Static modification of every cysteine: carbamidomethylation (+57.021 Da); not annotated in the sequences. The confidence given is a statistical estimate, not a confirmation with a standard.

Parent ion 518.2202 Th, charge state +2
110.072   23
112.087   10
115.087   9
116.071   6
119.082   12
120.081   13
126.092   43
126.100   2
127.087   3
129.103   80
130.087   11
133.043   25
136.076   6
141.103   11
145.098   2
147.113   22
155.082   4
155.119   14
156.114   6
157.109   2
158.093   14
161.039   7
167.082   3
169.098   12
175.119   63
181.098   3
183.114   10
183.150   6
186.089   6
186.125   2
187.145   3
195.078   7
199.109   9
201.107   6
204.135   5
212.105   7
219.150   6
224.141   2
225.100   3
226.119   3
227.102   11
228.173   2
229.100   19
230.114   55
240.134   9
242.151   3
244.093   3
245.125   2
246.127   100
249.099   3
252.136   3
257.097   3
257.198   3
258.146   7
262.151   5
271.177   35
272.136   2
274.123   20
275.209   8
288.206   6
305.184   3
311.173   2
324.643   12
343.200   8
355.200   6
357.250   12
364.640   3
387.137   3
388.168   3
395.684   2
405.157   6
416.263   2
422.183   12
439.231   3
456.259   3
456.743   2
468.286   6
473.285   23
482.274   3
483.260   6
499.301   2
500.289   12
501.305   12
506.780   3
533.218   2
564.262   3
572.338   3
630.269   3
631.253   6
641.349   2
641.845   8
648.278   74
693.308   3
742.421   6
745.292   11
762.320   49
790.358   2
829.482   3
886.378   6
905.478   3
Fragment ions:
- y1 +R, 175.119
- y2 +S, 262.151
- y3 +C, 422.183
- y5 +PE, 648.278
- y5^2, 324.643
- y6 +N, 762.320
- b2 +CL, 274.123
- b3 +N, 388.168
- y1-18, 157.109
- y1-17, 158.093
- y2-17, 245.125
- y3-17, 405.157
- y4-18, 533.218
- y5-18, 630.269
- y5-17, 631.253
- y6-17, 745.292
- a1, 133.043
- a2, 246.127
- int. PEC, 387.137
- immonium R-17, 112.087
Leading candidate: CLNPECSR
Confidence in the match: 99%
Calculated mass: 1034.4274 Da
Precursor error: -1.5 ppm
Share of listed intensity explained: 38%
Cleavages seen: 5 of 7
Protein: proline--tRNA ligase (NCU04449, Q7RWB7)
Location: 536-543
Stretches of unproven order: C1-L2, P4-E5

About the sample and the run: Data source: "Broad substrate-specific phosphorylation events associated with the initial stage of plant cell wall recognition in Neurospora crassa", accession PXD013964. Sample organism: Neurospora crassa. Enzymatic digestion was performed using trypsin. What were the spectra measured on? Q Exactive.